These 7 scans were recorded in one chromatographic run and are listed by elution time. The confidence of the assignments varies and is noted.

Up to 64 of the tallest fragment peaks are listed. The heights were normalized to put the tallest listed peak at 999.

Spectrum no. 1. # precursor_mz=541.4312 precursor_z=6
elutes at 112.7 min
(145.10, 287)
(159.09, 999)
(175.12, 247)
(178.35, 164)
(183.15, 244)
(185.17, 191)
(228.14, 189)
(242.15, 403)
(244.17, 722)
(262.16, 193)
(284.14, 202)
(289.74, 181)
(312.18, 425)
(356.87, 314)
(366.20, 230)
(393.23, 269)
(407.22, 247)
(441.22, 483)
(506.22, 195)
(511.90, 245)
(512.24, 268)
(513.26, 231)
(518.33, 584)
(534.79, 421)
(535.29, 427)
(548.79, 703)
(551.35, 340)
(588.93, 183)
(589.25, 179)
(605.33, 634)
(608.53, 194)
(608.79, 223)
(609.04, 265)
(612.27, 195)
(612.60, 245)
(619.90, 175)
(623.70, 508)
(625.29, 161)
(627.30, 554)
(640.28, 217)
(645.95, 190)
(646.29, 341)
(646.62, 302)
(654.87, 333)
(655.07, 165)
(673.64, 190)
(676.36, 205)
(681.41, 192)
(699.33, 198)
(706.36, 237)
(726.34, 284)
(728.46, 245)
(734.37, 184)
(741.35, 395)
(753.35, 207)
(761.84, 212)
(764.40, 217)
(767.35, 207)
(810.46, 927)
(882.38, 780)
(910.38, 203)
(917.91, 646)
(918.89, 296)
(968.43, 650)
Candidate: IQVHPTHPWLVTADDSD[-18.0106]HVSVWNWEHR
Assignment confidence: 0.40
Runners-up: IQVHPTHPWLVTADDS[-18.0106]DHVSVWNWEHR [0.20]; IQVHPTHPWLVTADDSDHVS[-18.0106]VWNWEHR [0.20]
Too few site-determining ions to place the modification firmly.
Annotation (top candidate):
(145.10, 287) <?>
(159.09, 999) <W immonium>
(175.12, 247) <y1>
(178.35, 164) <?>
(183.15, 244) <?>
(185.17, 191) <?>
(228.14, 189) <int. QV>
(242.15, 403) <b2>
(244.17, 722) <?>
(262.16, 193) <?>
(284.14, 202) <int. PW>
(289.74, 181) <?>
(312.18, 425) <y2>
(356.87, 314) <?>
(366.20, 230) <b9+++>
(393.23, 269) <?>
(407.22, 247) <b7++>
(441.22, 483) <y3>
(506.22, 195) <?>
(511.90, 245) <y12+++>
(512.24, 268) <y12+++ isotope>
(513.26, 231) <?>
(518.33, 584) <?>
(534.79, 421) <?>
(535.29, 427) <?>
(548.79, 703) <b9++>
(551.35, 340) <?>
(588.93, 183) <?>
(589.25, 179) <?>
(605.33, 634) <b10++>
(608.53, 194) <?>
(608.79, 223) <?>
(609.04, 265) <?>
(612.27, 195) <y15+++>
(612.60, 245) <?>
(619.90, 175) <?>
(623.70, 508) <?>
(625.29, 161) <?>
(627.30, 554) <y4>
(640.28, 217) <?>
(645.95, 190) <y16+++>
(646.29, 341) <?>
(646.62, 302) <?>
(654.87, 333) <b11++>
(655.07, 165) <?>
(673.64, 190) <?>
(676.36, 205) <?>
(681.41, 192) <?>
(699.33, 198) <?>
(706.36, 237) <?>
(726.34, 284) <?>
(728.46, 245) <?>
(734.37, 184) <?>
(741.35, 395) <y5>
(753.35, 207) <?>
(761.84, 212) <?>
(764.40, 217) <?>
(767.35, 207) <y12++>
(810.46, 927) <?>
(882.38, 780) <y14++>
(910.38, 203) <?>
(917.91, 646) <y15++>
(918.89, 296) <?>
(968.43, 650) <y16++>

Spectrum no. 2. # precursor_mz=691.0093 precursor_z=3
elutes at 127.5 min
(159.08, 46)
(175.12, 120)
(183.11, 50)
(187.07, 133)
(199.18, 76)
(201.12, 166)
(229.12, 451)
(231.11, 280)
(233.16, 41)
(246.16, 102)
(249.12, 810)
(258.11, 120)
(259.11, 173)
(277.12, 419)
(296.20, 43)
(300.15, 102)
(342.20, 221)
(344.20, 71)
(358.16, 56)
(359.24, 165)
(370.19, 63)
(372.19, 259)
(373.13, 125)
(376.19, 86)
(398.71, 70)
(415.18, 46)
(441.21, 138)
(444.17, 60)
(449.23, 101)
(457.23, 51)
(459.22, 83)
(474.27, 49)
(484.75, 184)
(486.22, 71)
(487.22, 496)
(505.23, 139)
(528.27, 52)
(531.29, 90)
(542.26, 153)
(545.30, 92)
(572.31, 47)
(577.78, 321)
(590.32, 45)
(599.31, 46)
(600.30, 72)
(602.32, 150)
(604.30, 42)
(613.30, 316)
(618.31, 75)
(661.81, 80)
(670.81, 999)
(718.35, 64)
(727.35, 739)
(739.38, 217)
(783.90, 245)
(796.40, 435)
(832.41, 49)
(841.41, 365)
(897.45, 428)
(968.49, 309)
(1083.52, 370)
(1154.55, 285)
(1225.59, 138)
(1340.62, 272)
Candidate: EFLDLIDAADATGH[+57.0215]ADIAR
Assignment confidence: 0.55
Runners-up: EFLDLIDAADATGHAD[+57.0215]IAR [0.20]
Too few site-determining ions to place the modification firmly.
Annotation (top candidate):
(159.08, 46) <int. TG>
(175.12, 120) <y1>
(183.11, 50) <?>
(187.07, 133) <int. DA>
(199.18, 76) <?>
(201.12, 166) <int. LD-CO>
(229.12, 451) <int. LD>
(231.11, 280) <?>
(233.16, 41) <?>
(246.16, 102) <y2>
(249.12, 810) <a2>
(258.11, 120) <int. DAA>
(259.11, 173) <b2-H2O>
(277.12, 419) <b2>
(296.20, 43) <?>
(300.15, 102) <int. IDA>
(342.20, 221) <int. LDL>
(344.20, 71) <?>
(358.16, 56) <?>
(359.24, 165) <y3>
(370.19, 63) <y6++>
(372.19, 259) <b3-H2O>
(373.13, 125) <int. DAAD>
(376.19, 86) <int. FLD>
(398.71, 70) <y7++>
(415.18, 46) <?>
(441.21, 138) <?>
(444.17, 60) <?>
(449.23, 101) <y8++>
(457.23, 51) <int. DLID>
(459.22, 83) <?>
(474.27, 49) <y4>
(484.75, 184) <y9++>
(486.22, 71) <?>
(487.22, 496) <b4-H2O>
(505.23, 139) <b4>
(528.27, 52) <?>
(531.29, 90) <?>
(542.26, 153) <y10++>
(545.30, 92) <y5>
(572.31, 47) <?>
(577.78, 321) <y11++>
(590.32, 45) <a5>
(599.31, 46) <?>
(600.30, 72) <b5-H2O>
(602.32, 150) <?>
(604.30, 42) <y12-H2O++>
(613.30, 316) <y12++>
(618.31, 75) <b5>
(661.81, 80) <y13-H2O++>
(670.81, 999) <y13++>
(718.35, 64) <y14-H2O++>
(727.35, 739) <y14++>
(739.38, 217) <y6>
(783.90, 245) <y15++>
(796.40, 435) <y7>
(832.41, 49) <y16-H2O++>
(841.41, 365) <y16++>
(897.45, 428) <y8>
(968.49, 309) <y9>
(1083.52, 370) <y10>
(1154.55, 285) <y11>
(1225.59, 138) <y12>
(1340.62, 272) <y13>

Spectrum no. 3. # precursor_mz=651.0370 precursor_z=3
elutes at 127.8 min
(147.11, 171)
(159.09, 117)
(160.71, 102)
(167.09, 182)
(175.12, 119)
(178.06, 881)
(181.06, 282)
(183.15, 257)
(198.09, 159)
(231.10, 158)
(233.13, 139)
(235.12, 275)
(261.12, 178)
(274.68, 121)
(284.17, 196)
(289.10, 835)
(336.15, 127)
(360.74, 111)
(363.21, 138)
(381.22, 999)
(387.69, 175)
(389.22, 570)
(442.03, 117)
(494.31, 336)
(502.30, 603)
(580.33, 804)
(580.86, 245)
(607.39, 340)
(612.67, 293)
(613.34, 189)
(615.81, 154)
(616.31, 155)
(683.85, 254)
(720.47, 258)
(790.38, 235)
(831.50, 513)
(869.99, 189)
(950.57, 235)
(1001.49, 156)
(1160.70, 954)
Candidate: C[+57.0215]QPYKIPLTELLLPHK via the M+1 peak
Assignment confidence: 0.99
Modifications: carbamidomethylation on C1
Annotation:
(147.11, 171) <y1>
(159.09, 117) <?>
(160.71, 102) <?>
(167.09, 182) <?>
(175.12, 119) <?>
(178.06, 881) <?>
(181.06, 282) <?>
(183.15, 257) <?>
(198.09, 159) <?>
(231.10, 158) <int. TE>
(233.13, 139) <int. PY-CO>
(235.12, 275) <int. PH>
(261.12, 178) <int. PY>
(274.68, 121) <?>
(284.17, 196) <y2>
(289.10, 835) <b2>
(336.15, 127) <?>
(360.74, 111) <y6++>
(363.21, 138) <y3-H2O>
(381.22, 999) <y3>
(387.69, 175) <?>
(389.22, 570) <int. PYK>
(442.03, 117) <?>
(494.31, 336) <y4>
(502.30, 603) <int. PYKI>
(580.33, 804) <?>
(580.86, 245) <y10++>
(607.39, 340) <y5>
(612.67, 293) <?>
(613.34, 189) <?>
(615.81, 154) <b10++>
(616.31, 155) <?>
(683.85, 254) <?>
(720.47, 258) <y6>
(790.38, 235) <b6>
(831.50, 513) <y14++>
(869.99, 189) <?>
(950.57, 235) <y8>
(1001.49, 156) <?>
(1160.70, 954) <y10>

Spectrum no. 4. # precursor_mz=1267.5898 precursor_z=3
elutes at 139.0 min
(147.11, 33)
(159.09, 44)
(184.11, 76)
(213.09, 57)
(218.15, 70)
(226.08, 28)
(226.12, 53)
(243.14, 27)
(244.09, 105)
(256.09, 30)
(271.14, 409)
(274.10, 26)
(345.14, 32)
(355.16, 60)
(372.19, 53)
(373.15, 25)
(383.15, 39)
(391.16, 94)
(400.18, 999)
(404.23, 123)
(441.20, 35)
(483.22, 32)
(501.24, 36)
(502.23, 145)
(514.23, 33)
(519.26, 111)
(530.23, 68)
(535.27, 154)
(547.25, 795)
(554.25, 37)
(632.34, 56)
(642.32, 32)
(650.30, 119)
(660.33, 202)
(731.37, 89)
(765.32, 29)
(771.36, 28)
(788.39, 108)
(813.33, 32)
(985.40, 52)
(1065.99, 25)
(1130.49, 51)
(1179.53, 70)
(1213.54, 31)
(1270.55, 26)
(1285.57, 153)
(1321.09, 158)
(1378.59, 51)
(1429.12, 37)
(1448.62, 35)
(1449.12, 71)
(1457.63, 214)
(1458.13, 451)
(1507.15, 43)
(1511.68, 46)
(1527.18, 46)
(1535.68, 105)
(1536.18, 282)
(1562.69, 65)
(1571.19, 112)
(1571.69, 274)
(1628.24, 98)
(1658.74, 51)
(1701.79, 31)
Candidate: [+57.0215]-VNEFIAGVGTDAPDVEEENVFSRPSVGYDDMWAK
Assignment confidence: 0.70
Annotation:
(147.11, 33) <y1>
(159.09, 44) <W immonium>
(184.11, 76) <?>
(213.09, 57) <int. PD>
(218.15, 70) <y2>
(226.08, 28) <int. NE-H2O>
(226.12, 53) <?>
(243.14, 27) <a2>
(244.09, 105) <int. NE>
(256.09, 30) <int. GTD-H2O>
(271.14, 409) <b2>
(274.10, 26) <int. GTD>
(345.14, 32) <?>
(355.16, 60) <?>
(372.19, 53) <a3>
(373.15, 25) <int. NEF-H2O>
(383.15, 39) <b3-NH3>
(391.16, 94) <int. NEF>
(400.18, 999) <b3>
(404.23, 123) <y3>
(441.20, 35) <int. PDVE>
(483.22, 32) <?>
(501.24, 36) <?>
(502.23, 145) <?>
(514.23, 33) <?>
(519.26, 111) <a4>
(530.23, 68) <b4-NH3>
(535.27, 154) <y4>
(547.25, 795) <b4>
(554.25, 37) <?>
(632.34, 56) <a5>
(642.32, 32) <b5-H2O>
(650.30, 119) <y5>
(660.33, 202) <b5>
(731.37, 89) <b6>
(765.32, 29) <y6>
(771.36, 28) <b7-NH3>
(788.39, 108) <b7>
(813.33, 32) <?>
(985.40, 52) <y8>
(1065.99, 25) <?>
(1130.49, 51) <?>
(1179.53, 70) <y20++>
(1213.54, 31) <?>
(1270.55, 26) <?>
(1285.57, 153) <y22++>
(1321.09, 158) <y23++>
(1378.59, 51) <y24++>
(1429.12, 37) <y25++>
(1448.62, 35) <y26-H2O++>
(1449.12, 71) <y26-NH3++>
(1457.63, 214) <y26++>
(1458.13, 451) <y26++ isotope>
(1507.15, 43) <y27++>
(1511.68, 46) <y13>
(1527.18, 46) <y28-NH3++>
(1535.68, 105) <y28++>
(1536.18, 282) <y28++ isotope>
(1562.69, 65) <y29-NH3++>
(1571.19, 112) <y29++>
(1571.69, 274) <y29++ isotope>
(1628.24, 98) <?>
(1658.74, 51) <y14>
(1701.79, 31) <?>

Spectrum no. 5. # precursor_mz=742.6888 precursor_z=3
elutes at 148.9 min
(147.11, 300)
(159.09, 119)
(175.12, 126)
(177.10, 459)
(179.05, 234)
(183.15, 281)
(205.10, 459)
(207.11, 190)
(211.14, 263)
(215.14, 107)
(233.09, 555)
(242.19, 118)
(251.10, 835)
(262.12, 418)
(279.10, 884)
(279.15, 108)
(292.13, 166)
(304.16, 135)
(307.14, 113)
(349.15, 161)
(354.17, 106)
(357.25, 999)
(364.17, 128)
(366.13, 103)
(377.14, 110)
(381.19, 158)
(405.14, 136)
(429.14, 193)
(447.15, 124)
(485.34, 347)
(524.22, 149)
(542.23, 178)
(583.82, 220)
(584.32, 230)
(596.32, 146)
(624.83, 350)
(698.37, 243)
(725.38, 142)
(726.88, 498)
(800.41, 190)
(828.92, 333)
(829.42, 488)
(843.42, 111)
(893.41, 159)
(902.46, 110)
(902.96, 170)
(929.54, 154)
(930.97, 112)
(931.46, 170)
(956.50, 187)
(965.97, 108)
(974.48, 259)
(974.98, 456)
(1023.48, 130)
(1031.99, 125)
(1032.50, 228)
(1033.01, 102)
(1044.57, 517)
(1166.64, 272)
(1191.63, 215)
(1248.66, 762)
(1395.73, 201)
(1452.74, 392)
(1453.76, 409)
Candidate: YDSGFGFGFGFDD[-18.0106]FSIKPIK
Assignment confidence: 0.60
Runners-up: YDSGFGFGFGFDDFS[-18.0106]IKPIK [0.25]
Too few site-determining ions to place the modification firmly.
Annotation (top candidate):
(147.11, 300) <y1>
(159.09, 119) <?>
(175.12, 126) <?>
(177.10, 459) <int. GF-CO>
(179.05, 234) <?>
(183.15, 281) <int. PI-CO>
(205.10, 459) <int. GF>
(207.11, 190) <?>
(211.14, 263) <int. PI>
(215.14, 107) <?>
(233.09, 555) <?>
(242.19, 118) <y2-H2O>
(251.10, 835) <a2>
(262.12, 418) <int. GFG>
(279.10, 884) <b2>
(279.15, 108) <?>
(292.13, 166) <int. SGF>
(304.16, 135) <?>
(307.14, 113) <?>
(349.15, 161) <int. SGFG>
(354.17, 106) <?>
(357.25, 999) <y3>
(364.17, 128) <?>
(366.13, 103) <b3>
(377.14, 110) <?>
(381.19, 158) <?>
(405.14, 136) <b4-H2O>
(429.14, 193) <?>
(447.15, 124) <int. DD[-18.0106]FS>
(485.34, 347) <y4>
(524.22, 149) <?>
(542.23, 178) <?>
(583.82, 220) <?>
(584.32, 230) <?>
(596.32, 146) <y10++>
(624.83, 350) <y11++>
(698.37, 243) <y12++>
(725.38, 142) <?>
(726.88, 498) <y13++>
(800.41, 190) <y14++>
(828.92, 333) <y15++>
(829.42, 488) <y15++ isotope>
(843.42, 111) <?>
(893.41, 159) <?>
(902.46, 110) <y16++>
(902.96, 170) <y16++ isotope>
(929.54, 154) <y8>
(930.97, 112) <y17++>
(931.46, 170) <y17++ isotope>
(956.50, 187) <?>
(965.97, 108) <y18-NH3++>
(974.48, 259) <y18++>
(974.98, 456) <y18++ isotope>
(1023.48, 130) <y19-NH3++>
(1031.99, 125) <y19++>
(1032.50, 228) <y19++ isotope>
(1033.01, 102) <?>
(1044.57, 517) <y9>
(1166.64, 272) <?>
(1191.63, 215) <y10>
(1248.66, 762) <y11>
(1395.73, 201) <y12>
(1452.74, 392) <y13>
(1453.76, 409) <y13 isotope>

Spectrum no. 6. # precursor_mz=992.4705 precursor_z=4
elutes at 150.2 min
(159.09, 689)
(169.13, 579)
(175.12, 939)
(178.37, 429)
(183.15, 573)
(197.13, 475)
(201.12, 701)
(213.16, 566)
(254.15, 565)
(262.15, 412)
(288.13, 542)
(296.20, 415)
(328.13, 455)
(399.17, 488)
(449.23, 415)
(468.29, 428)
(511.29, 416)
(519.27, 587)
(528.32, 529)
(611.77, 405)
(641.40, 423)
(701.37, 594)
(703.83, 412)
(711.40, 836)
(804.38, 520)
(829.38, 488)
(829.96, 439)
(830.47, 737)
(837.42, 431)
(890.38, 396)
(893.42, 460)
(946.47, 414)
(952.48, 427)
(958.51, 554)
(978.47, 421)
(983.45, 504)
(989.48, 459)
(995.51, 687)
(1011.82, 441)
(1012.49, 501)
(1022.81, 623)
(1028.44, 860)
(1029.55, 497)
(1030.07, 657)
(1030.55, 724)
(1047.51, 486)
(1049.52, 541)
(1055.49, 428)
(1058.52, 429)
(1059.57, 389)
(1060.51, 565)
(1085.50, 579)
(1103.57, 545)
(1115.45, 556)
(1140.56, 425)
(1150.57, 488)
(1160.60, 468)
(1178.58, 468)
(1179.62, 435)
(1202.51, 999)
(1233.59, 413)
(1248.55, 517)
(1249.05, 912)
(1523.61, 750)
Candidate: ISPVAATAISTIQSMPLSGFGNSNVSSFSSYD[-18.0106]DGFSSQK
Assignment confidence: 0.20
Runners-up: ISPVAATAISTIQSMPLSGFGNSNVSSFSSYDD[-18.0106]GFSSQK [0.20]
Too few site-determining ions to place the modification firmly.
Annotation (top candidate):
(159.09, 689) <?>
(169.13, 579) <?>
(175.12, 939) <?>
(178.37, 429) <?>
(183.15, 573) <?>
(197.13, 475) <?>
(201.12, 701) <b2>
(213.16, 566) <?>
(254.15, 565) <?>
(262.15, 412) <?>
(288.13, 542) <?>
(296.20, 415) <?>
(328.13, 455) <?>
(399.17, 488) <?>
(449.23, 415) <y4>
(468.29, 428) <b5>
(511.29, 416) <?>
(519.27, 587) <?>
(528.32, 529) <?>
(611.77, 405) <?>
(641.40, 423) <?>
(701.37, 594) <?>
(703.83, 412) <?>
(711.40, 836) <b8>
(804.38, 520) <?>
(829.38, 488) <?>
(829.96, 439) <?>
(830.47, 737) <?>
(837.42, 431) <?>
(890.38, 396) <?>
(893.42, 460) <?>
(946.47, 414) <?>
(952.48, 427) <?>
(958.51, 554) <?>
(978.47, 421) <?>
(983.45, 504) <?>
(989.48, 459) <?>
(995.51, 687) <?>
(1011.82, 441) <?>
(1012.49, 501) <?>
(1022.81, 623) <?>
(1028.44, 860) <y9>
(1029.55, 497) <?>
(1030.07, 657) <?>
(1030.55, 724) <?>
(1047.51, 486) <?>
(1049.52, 541) <?>
(1055.49, 428) <?>
(1058.52, 429) <?>
(1059.57, 389) <?>
(1060.51, 565) <?>
(1085.50, 579) <?>
(1103.57, 545) <?>
(1115.45, 556) <y10>
(1140.56, 425) <?>
(1150.57, 488) <?>
(1160.60, 468) <?>
(1178.58, 468) <?>
(1179.62, 435) <?>
(1202.51, 999) <y11>
(1233.59, 413) <?>
(1248.55, 517) <y24++>
(1249.05, 912) <y24++ isotope>
(1523.61, 750) <y14>

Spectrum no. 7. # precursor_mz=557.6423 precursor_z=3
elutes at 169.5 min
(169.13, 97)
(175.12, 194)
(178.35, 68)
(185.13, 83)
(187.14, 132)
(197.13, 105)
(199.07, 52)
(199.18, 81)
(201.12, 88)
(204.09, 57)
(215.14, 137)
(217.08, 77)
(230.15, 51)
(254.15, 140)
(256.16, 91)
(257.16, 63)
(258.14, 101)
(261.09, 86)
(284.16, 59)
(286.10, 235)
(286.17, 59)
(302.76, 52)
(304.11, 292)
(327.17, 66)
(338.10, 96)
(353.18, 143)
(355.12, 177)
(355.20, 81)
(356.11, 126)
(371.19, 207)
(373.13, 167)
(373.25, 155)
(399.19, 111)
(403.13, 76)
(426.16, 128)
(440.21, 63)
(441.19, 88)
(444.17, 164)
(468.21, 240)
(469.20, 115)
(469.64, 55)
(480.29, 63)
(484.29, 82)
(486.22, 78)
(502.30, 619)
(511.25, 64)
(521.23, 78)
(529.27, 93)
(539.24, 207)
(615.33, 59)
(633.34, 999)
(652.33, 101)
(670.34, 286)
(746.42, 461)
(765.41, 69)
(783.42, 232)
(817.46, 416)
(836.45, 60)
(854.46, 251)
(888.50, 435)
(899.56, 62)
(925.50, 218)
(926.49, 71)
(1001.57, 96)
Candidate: SDTIAS[-18.0106]LLAALMEVVR
Assignment confidence: 0.75
Runners-up: SD[-18.0106]TIASLLAALMEVVR [0.05]
Too few site-determining ions to place the modification firmly.
Annotation (top candidate):
(169.13, 97) <?>
(175.12, 194) <y1>
(178.35, 68) <?>
(185.13, 83) <int. IA>
(187.14, 132) <int. TI-CO>
(197.13, 105) <int. TI-H2O>
(199.07, 52) <int. DT-H2O>
(199.18, 81) <?>
(201.12, 88) <?>
(204.09, 57) <?>
(215.14, 137) <int. TI>
(217.08, 77) <int. DT>
(230.15, 51) <?>
(254.15, 140) <int. IAS[-18.0106]>
(256.16, 91) <int. LAA>
(257.16, 63) <y2-NH3>
(258.14, 101) <?>
(261.09, 86) <int. ME>
(284.16, 59) <?>
(286.10, 235) <b3-H2O>
(286.17, 59) <int. TIA>
(302.76, 52) <?>
(304.11, 292) <b3>
(327.17, 66) <?>
(338.10, 96) <?>
(353.18, 143) <?>
(355.12, 177) <?>
(355.20, 81) <int. TIAS[-18.0106]>
(356.11, 126) <?>
(371.19, 207) <?>
(373.13, 167) <?>
(373.25, 155) <y3>
(399.19, 111) <b4-H2O>
(403.13, 76) <?>
(426.16, 128) <?>
(440.21, 63) <?>
(441.19, 88) <?>
(444.17, 164) <?>
(468.21, 240) <?>
(469.20, 115) <?>
(469.64, 55) <?>
(480.29, 63) <?>
(484.29, 82) <y4-H2O>
(486.22, 78) <?>
(502.30, 619) <y4>
(511.25, 64) <?>
(521.23, 78) <?>
(529.27, 93) <?>
(539.24, 207) <b6-H2O>
(615.33, 59) <y5-H2O>
(633.34, 999) <y5>
(652.33, 101) <b7-H2O>
(670.34, 286) <b7>
(746.42, 461) <y6>
(765.41, 69) <b8-H2O>
(783.42, 232) <b8>
(817.46, 416) <y7>
(836.45, 60) <b9-H2O>
(854.46, 251) <b9>
(888.50, 435) <y8>
(899.56, 62) <?>
(925.50, 218) <b10>
(926.49, 71) <?>
(1001.57, 96) <y9>

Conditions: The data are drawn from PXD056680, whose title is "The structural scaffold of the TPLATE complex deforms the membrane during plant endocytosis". Organism: Arabidopsis thaliana. The study determines the structure and flexibility of the plant TPLATE endocytic complex by integrative structural approaches including crosslinking mass spectrometry. Purified TPLATE complex crosslinked with DSSO in solution, reduced, alkylated, Trypsin/LysC digested; nanoLC on 50 cm μPAC C18 column, Orbitrap Fusion Lumos data-dependent acquisition with stepped HCD. Digestion was done with trypsin.